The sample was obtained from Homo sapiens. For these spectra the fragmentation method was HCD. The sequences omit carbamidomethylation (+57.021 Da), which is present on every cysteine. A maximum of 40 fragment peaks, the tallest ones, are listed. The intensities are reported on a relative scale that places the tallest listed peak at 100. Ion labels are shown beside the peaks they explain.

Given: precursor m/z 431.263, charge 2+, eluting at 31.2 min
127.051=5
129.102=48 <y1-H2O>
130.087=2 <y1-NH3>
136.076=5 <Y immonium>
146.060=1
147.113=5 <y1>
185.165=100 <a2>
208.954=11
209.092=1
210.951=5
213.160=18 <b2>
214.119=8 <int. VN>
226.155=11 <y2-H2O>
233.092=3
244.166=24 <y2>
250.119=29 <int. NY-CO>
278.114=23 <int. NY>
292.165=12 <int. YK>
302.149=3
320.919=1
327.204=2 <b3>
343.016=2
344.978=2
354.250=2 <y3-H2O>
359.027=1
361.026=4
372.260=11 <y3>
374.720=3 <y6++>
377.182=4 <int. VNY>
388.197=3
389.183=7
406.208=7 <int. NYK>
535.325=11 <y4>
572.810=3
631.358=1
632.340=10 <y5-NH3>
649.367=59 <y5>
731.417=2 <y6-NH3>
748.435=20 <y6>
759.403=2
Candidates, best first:
* IVNYKPK	0.99
Modified residues: none
Molecular formula: C41H68N10O10
Intensity explained: 88%
Protein match: Alpha-actinin-1 (ACTN1, P12814)